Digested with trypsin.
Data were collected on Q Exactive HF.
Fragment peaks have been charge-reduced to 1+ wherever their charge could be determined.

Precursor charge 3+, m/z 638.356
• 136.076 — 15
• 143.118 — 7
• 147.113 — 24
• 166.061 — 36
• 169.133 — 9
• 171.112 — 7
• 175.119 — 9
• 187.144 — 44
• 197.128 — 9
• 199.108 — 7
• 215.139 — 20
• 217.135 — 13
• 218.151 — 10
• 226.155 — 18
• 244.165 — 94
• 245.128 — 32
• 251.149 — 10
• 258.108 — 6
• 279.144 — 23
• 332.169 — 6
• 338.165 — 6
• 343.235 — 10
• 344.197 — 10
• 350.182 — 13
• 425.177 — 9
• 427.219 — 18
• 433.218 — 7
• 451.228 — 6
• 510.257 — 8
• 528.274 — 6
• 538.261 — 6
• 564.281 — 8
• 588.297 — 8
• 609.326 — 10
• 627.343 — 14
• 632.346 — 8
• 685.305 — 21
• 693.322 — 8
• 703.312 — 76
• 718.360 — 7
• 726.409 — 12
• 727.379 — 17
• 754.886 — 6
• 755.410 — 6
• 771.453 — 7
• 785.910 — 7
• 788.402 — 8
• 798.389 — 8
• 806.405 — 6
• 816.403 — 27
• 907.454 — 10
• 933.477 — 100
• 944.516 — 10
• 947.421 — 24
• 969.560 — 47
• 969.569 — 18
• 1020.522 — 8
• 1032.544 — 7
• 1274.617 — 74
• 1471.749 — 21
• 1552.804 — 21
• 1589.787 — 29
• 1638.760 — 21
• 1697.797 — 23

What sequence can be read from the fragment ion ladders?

The 3+ precursor ion, m/z 638.356, has neutral mass 1912.046 Da.

The y ions, taken from the C-terminus, build up from water plus a proton (19.018):
y1 147.113: +128.095 = K
y2 244.165: +97.052 = P
y3 343.235: +99.070 = V
y? 771.453: +428.218 = unidentified residues
y? 969.560: +198.107 = a gap that could be P + T
The whole peptide (MH+) lies 943.49 above the last y ion, matching unidentified residues

Beginning at a proton (1.007), read the b ions from the N-terminus:
b1 166.061: +165.054 = H with the terminal +27.99
b2 279.144: +113.083 = L/I
b3 350.182: +71.038 = A
b4 451.228: +101.046 = T
b5 588.297: +137.069 = H
b6 703.312: +115.015 = D
b7 816.403: +113.091 = L/I
b? 1471.749: +655.346 = unidentified residues

The complement of y 969.560 lies 128.10 from b 816.403: K
The complement of y 771.453 lies 329.14 from b 1471.749: unidentified residues
The complement of y 343.235 lies 99.08 from b 1471.749: V

Partial sequence: [Formyl]-HLATHDLK{198.107}{329.14}VVPK. I and L are not distinguished.

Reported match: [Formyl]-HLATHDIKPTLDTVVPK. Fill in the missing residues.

198.107 = PT (calculated 198.100)
329.14 = LDT (calculated 329.159)
Total: 1912.042 Da calculated, 1912.046 Da from the precursor.

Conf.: fairly high, 90%
Fragment assignments:
  147.113 y1
  244.165 y2
  343.235 y3
  771.453 y7
  969.560 y9
  166.061 b1
  279.144 b2
  350.182 b3
  451.228 b4
  588.297 b5
  703.312 b6
  816.403 b7
  1471.749 b13
  785.910 b14(2+)
  226.155 y2-18
  332.169 b3-18
  433.218 b4-18
  685.305 b6-18
  798.389 b7-18
  727.379 b13-18(2+)
  1552.804 b14-18
  251.149 a2
  788.402 a7
  632.346 prec-18(3+)
  169.133 VP-28 internal
  171.112 PT-28 internal
  187.144 TL-28 internal
  197.128 VP internal
  199.108 PT internal
  215.139 TL internal
  425.177 ATHD internal
  427.219 PTLD internal